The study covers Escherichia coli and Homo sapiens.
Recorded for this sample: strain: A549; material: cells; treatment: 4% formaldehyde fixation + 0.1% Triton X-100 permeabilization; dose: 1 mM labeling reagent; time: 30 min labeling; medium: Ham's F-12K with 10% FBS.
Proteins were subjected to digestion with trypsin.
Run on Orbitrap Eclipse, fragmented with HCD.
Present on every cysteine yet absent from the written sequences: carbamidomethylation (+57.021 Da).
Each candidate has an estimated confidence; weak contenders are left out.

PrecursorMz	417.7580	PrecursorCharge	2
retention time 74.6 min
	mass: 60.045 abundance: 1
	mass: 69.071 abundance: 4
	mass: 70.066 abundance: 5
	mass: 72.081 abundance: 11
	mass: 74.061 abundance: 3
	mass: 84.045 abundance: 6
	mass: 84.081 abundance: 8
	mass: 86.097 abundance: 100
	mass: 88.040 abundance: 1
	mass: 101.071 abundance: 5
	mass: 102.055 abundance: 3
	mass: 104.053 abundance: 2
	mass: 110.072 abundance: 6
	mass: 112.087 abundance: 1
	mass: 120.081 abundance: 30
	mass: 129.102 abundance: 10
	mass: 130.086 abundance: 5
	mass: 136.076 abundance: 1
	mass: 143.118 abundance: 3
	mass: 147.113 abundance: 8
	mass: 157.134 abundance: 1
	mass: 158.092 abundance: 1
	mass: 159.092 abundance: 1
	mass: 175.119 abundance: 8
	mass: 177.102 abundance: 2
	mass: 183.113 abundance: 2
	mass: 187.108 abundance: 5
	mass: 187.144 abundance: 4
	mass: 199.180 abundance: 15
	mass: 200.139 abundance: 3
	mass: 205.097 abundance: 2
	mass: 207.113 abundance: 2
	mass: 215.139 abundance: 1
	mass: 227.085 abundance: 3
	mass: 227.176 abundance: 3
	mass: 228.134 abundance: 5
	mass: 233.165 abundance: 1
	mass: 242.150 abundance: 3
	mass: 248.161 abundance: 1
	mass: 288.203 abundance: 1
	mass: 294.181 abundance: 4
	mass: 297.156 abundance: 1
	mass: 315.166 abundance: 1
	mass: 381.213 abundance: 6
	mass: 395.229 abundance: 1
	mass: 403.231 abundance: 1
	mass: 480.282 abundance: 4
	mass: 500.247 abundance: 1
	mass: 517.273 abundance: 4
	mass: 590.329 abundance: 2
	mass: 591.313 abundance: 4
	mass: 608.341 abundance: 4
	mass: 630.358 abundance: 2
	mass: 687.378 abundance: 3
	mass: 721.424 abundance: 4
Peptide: ILQVSFK
Est. probability: 0.99
Calculated monoisotopic mass: 833.5011 Da
Precursor mass error: +0.4 ppm
Bond coverage: 6 of 6
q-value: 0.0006
Protein's organism: Homo sapiens
Order taken from the database: none
Fragment assignments: [(60.045, "imm S"), (72.081, "imm V"), (84.045, "imm Q-NH3"), (84.081, "imm K-NH3"), (86.097, "imm L/I"), (101.071, "imm Q"), (120.081, "imm F"), (129.102, "y1-H2O"), (130.086, "y1-NH3"), (147.113, "y1"), (187.108, "internal VS"), (199.180, "a2"), (200.139, "internal QV-CO"), (227.176, "b2"), (228.134, "internal QV"), (242.150, "internal LQ"), (294.181, "y2"), (297.156, "internal QVS-H2O"), (315.166, "internal QVS"), (381.213, "y3"), (480.282, "y4"), (590.329, "y5-H2O"), (591.313, "y5-NH3"), (608.341, "y5"), (721.424, "y6")]
Probably co-isolated: FGLNIDR/2 at m/z 417.73, with y1 175.119, b2 205.097, y3 403.231, y4 517.273, y5 630.358, y6 687.378